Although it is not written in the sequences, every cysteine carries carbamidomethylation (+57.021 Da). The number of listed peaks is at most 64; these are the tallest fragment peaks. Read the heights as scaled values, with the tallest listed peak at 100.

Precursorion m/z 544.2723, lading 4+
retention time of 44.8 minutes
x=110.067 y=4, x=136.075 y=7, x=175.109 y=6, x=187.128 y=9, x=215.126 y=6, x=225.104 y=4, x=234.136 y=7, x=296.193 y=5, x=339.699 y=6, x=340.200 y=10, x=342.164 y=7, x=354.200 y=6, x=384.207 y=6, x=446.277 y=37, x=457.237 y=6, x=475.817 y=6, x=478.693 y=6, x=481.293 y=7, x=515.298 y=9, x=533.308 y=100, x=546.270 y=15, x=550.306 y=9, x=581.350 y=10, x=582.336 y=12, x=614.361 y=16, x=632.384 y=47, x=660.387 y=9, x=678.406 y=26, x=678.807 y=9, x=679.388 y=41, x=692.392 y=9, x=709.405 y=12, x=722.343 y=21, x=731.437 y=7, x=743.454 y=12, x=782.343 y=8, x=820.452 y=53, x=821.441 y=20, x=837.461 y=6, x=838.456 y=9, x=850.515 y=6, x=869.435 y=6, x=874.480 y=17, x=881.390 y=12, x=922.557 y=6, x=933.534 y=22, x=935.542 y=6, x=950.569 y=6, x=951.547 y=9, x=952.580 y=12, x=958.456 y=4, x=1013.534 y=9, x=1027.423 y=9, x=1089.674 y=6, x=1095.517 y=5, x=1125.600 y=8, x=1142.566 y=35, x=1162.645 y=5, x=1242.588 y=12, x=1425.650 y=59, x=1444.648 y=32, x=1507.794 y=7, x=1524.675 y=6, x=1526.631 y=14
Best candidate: NFHFVHSSADVDSVVSGTLR [0.90]
PTMs: none
Intensity explained: 33%
Bonds covered: 5 of 19
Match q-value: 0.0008
Precursor neutral mass: 2173.060 Da
Peak identities: y4-NH3²⁺ (215.126); internal-HFV (384.207); y4 (446.277); y5-H2O (515.298); y5 (533.308); y6-H2O (614.361); y6 (632.384); b12²⁺ (678.807); y7 (731.437); b13-H2O (1425.650); b14-H2O (1524.675)

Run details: The specimen is from Mus musculus. The enzyme used for digestion was trypsin. MS instrument: TripleTOF 5600.